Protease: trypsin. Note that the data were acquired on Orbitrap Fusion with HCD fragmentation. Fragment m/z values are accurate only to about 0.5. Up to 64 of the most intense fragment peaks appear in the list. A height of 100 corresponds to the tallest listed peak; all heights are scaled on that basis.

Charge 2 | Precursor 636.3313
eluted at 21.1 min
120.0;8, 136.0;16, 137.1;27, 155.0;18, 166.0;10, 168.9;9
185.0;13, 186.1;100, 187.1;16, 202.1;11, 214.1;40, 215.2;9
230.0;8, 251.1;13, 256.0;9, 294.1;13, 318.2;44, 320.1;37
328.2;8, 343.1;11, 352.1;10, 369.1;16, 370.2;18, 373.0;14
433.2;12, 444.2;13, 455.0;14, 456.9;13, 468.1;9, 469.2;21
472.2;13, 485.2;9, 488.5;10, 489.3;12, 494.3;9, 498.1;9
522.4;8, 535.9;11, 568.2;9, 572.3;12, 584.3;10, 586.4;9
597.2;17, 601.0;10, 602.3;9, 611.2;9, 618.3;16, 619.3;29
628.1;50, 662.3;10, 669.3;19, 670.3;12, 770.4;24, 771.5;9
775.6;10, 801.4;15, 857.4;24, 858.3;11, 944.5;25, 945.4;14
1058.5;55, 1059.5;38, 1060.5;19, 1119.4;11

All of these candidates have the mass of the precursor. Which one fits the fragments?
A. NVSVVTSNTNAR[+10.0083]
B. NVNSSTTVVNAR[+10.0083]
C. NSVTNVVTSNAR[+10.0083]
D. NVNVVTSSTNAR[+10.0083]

Answer B: NVNSSTTVVNAR[+10.0083]. The counts of b and y ions that match are 6 for A, 12 for B, 6 for C and 8 for D.

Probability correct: 99%
Fragment ions: 185.0 [y1]; 186.1 [a2]; 214.1 [b2]; 256.0 [y2]; 328.2 [b3]; 352.1 [y3-H2O]; 370.2 [y3]; 469.2 [y4]; 485.2 [b5-NH3]; 568.2 [y5]; 669.3 [y6]; 770.4 [y7]; 771.5 [y7 13C]; 857.4 [y8]; 858.3 [y8 13C]; 944.5 [y9]; 945.4 [y9 13C]; 1058.5 [y10]; 1059.5 [y10 13C]